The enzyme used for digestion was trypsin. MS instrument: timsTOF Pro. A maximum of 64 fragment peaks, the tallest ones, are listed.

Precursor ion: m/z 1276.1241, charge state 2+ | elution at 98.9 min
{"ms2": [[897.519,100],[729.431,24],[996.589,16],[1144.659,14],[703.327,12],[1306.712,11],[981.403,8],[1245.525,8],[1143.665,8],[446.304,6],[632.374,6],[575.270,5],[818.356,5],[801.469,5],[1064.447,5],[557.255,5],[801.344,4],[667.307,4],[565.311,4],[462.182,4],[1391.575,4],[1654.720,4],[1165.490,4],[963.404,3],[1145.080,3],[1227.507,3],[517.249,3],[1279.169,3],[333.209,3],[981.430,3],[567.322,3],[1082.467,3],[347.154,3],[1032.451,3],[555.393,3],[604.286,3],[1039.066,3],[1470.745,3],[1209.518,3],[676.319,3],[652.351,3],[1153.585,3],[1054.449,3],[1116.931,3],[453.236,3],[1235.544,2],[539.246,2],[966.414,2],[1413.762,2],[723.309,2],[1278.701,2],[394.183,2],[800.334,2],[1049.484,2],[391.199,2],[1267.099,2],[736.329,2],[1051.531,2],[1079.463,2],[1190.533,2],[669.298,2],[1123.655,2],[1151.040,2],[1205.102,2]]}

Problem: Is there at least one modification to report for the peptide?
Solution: No, there is none to report.

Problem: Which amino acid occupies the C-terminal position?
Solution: K, lysine.

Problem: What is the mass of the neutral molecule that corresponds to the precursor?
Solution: Taking the proton mass 1.00728 off the m/z and then multiplying by 2 gives 2550.234 Da.

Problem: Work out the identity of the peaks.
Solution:
y8 897.519
y6 729.431
y9 996.589
b7 703.327
y11 1306.712
b9 981.403
b11 1245.525
y10 1143.665
y4 446.304
y5 632.374
b6 575.270
b8 818.356
b10-H2O 1064.447
b6-H2O 557.255
int PAPWL 565.311
b5 462.182
b12-NH3 1391.575
b14 1654.720
b9-H2O 963.404
y19-NH3 2+ 1145.080
b11-H2O 1227.507
y3 333.209
b10 1082.467
b4 347.154
y19 2+ 1153.585
b8-H2O 800.334
parent-H2O 2+ 1267.099

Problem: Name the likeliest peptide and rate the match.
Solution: SASTDLQDYTYYFVPAPWLSVK
Assignment confidence: 99%
Competing matches: nothing close

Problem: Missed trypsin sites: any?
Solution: There are none.

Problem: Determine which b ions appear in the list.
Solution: b4, b5, b6, b7, b8, b9, b10, b11 and b14.

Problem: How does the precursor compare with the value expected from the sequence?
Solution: Calculated m/z 1276.1232 implies an error of +0.7 ppm.